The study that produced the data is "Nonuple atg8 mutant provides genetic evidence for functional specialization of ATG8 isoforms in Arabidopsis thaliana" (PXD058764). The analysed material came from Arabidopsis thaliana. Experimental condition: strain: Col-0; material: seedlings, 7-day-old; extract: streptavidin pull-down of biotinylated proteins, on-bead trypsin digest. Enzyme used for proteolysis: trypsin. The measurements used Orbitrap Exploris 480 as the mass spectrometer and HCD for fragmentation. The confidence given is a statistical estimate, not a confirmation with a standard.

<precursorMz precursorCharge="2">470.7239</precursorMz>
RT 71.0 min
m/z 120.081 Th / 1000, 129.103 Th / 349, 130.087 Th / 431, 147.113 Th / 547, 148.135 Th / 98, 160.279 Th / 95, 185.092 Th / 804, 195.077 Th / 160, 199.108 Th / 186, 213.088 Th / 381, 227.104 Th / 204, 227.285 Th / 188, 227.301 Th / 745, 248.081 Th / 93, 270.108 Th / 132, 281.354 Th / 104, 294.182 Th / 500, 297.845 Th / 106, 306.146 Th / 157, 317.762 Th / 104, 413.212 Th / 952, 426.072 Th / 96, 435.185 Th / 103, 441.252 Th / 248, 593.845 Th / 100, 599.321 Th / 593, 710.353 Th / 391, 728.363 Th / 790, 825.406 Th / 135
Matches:
#1 DPETGFFK 80%
#2 DPESAFFK 10%
Different peptides fit this precursor.
Matched peaks for the first candidate: 120.08 = Imm-F; 413.21 = y7++; 185.09 = a2; 728.36 = y6; 599.32 = y5; 147.11 = y1; 294.18 = y2; 130.09 = y1-NH3; 710.35 = y6-H2O; 213.09 = b2; 129.10 = y1-H2O; 441.25 = y3; 227.10 = internal PE; 199.11 = internal PE-CO; 195.08 = b2-H2O; 306.15 = internal TGF; 825.41 = y7; 435.19 = internal ETGF